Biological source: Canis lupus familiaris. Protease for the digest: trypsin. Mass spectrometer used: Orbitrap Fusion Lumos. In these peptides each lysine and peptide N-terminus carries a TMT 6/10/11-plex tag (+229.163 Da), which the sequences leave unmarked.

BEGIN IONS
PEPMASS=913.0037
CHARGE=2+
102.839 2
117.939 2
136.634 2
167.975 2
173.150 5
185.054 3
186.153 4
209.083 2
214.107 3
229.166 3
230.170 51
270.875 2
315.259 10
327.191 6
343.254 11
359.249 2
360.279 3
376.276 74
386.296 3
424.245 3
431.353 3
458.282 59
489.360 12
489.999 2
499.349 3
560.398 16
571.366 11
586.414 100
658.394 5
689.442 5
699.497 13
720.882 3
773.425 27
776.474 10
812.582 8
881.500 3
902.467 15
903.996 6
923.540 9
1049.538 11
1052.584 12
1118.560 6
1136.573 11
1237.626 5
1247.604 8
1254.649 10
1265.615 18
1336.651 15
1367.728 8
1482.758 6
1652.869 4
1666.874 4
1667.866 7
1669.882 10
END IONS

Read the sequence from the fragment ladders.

The precursor ion at m/z 913.0037 carries charge 2+, so its neutral mass is 1823.993 Da.

y ions read from the C-terminal end; the starting point is water plus a proton (19.018):
y1 376.276: +357.258 = K(+229.16)
y2 489.360: +113.084 = L/I
y3 560.398: +71.038 = A
y4 689.442: +129.044 = E
y5 776.474: +87.032 = S
y6 923.540: +147.066 = F
y7 1052.584: +129.044 = E
y9 1254.649: +202.065 = a gap that fits A + M, or C + V, or D + S (order open)
y10 1367.728: +113.079 = L/I
y11 1482.758: +115.030 = D
The last y ion falls 342.24 short of MH+, which corresponds to L/I with the terminal +229.16

We read the b series from the N-terminus, starting from a proton (1.007):
b1 343.254: +342.247 = L/I with the terminal +229.16
b2 458.282: +115.028 = D
b3 571.366: +113.084 = L/I
b4 658.394: +87.028 = S
b5 773.425: +115.031 = D
b6 902.467: +129.042 = E
b7 1049.538: +147.071 = F
b8 1136.573: +87.035 = S
b9 1265.615: +129.042 = E
b10 1336.651: +71.036 = A
Last b ion to whole peptide (MH+, less water): 470.34 = a gap that fits K(+229.16) + L/I (order open)

Calculated mass 1823.992 Da; matched peptide LDISDEFSEAIK. Telling L from I takes more than these masses.

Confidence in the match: almost certain
Annotated peaks:
- cleaved tag, 230.170
- a1, 315.259
- b1, 343.254
- y1-NH3, 359.249
- y1, 376.276
- b2, 458.282
- y2, 489.360
- y3, 560.398
- b3, 571.366
- b4, 658.394
- y4, 689.442
- b5, 773.425
- y5, 776.474
- b6, 902.467
- p-H2O++, 903.996
- y6, 923.540
- b7, 1049.538
- y7, 1052.584
- b8-H2O, 1118.560
- b8, 1136.573
- y9-NH3, 1237.626
- b9-H2O, 1247.604
- y9, 1254.649
- b9, 1265.615
- b10, 1336.651
- y10, 1367.728
- y11, 1482.758